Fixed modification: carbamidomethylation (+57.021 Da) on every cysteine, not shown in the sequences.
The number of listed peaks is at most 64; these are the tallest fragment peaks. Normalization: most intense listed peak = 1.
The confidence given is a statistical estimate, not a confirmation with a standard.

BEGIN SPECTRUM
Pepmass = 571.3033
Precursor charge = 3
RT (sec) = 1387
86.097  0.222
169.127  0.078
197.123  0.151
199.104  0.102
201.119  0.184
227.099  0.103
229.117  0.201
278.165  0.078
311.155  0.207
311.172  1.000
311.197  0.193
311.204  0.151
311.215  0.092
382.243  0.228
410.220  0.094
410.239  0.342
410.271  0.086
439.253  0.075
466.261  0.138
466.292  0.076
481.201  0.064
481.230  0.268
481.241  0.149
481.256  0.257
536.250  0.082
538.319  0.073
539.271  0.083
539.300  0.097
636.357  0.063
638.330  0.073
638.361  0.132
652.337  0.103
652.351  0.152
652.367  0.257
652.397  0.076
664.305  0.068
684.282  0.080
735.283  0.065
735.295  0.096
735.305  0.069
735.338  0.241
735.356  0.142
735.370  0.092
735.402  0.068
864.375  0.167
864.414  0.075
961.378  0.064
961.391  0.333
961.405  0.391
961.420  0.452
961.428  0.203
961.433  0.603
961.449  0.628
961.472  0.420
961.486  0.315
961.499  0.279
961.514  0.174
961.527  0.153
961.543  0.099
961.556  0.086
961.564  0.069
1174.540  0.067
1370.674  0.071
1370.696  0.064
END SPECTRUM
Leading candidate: EVIPVNVPEAQEEMK (prob. 98%)
PTMs: none
Molecular formula: C74H122N18O26S
Calculated mass: 1710.8498 Da
Intensity explained: 19%
Bonds covered: 10 of 14
Neutral mass: 1710.888 Da
Residues whose order the peaks leave open: E1-V2, E12-K15
Identified fragments:
m/z 86.097: imm. L/I
m/z 201.119: a2+
m/z 229.117: b2+
m/z 439.253: b4+
m/z 481.230: y8++
m/z 536.250: y4+
m/z 538.319: b5+
m/z 652.367: b6+
m/z 664.305: y5+
m/z 735.338: y6+
m/z 864.375: y7+
m/z 961.428: y8+
m/z 1174.540: y10+
m/z 1370.674: y12+

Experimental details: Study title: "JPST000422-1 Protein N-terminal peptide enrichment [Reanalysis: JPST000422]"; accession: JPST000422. Sample details: run type: fraction series; organism: Homo sapiens; strain: HEK293T; material: cells; extract: TrypN digest, SCX salt gradient fractionation; fraction: SCX fraction 16. The digesting enzyme was trypsin. Recorded on Orbitrap Fusion Lumos.